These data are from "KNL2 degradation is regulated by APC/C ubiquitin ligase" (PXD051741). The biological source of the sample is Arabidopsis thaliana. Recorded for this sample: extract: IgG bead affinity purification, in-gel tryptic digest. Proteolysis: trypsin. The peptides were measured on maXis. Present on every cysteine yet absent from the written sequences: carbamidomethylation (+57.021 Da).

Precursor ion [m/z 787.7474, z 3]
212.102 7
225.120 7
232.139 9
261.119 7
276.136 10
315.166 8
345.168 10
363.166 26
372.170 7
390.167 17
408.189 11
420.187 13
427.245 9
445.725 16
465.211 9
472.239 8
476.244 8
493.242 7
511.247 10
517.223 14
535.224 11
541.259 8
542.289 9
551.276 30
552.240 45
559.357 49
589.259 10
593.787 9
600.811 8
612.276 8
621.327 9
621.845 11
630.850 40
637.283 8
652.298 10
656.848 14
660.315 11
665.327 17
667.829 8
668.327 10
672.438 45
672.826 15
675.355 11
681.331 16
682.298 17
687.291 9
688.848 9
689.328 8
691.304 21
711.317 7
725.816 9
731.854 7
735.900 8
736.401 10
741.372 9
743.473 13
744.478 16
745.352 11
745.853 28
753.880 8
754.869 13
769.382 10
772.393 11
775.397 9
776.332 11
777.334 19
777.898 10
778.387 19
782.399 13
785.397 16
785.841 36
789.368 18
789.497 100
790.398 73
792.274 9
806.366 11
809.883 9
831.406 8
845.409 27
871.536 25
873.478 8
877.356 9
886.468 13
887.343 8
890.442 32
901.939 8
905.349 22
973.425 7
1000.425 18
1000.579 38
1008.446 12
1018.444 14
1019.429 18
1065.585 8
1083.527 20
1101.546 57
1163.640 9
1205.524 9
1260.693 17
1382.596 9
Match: SLHHLSNTPNPYEQAITIIGR
Certainty: 0.99
Competing matches: none found
PTMs: none; Molecular formula: C104H165N31O32; Precursor mass error: -1.4 ppm; Species: Arabidopsis thaliana; Precursor neutral mass: 2360.220 Da; Stretches of unproven order: S1-S6, N7-T8, P9-N10, T17-I19, G20-R21
Ion assignments: 1101.546 (b10) | 559.357 (y5) | 672.438 (y6) | 630.850 (y11++) | 1000.579 (y9) | 890.442 (b8) | 551.276 (b10++) | 745.853 (b13++) | 845.409 (b15++) | 871.536 (y8) | 1083.527 (b10-H2O) | 1260.693 (y11) | 390.167 (internal PYE) | 445.725 (b8++) | 681.331 (b12++) | 672.826 (b12-NH3++) | 743.473 (y7) | 675.355 (b6) | 621.845 (y11-H2O++) | 589.259 (internal PYEQA) | 736.401 (y13++) | 809.883 (b14++) | 232.139 (y2) | 1163.640 (y10) | 315.166 (internal LSN) | 901.939 (b16++)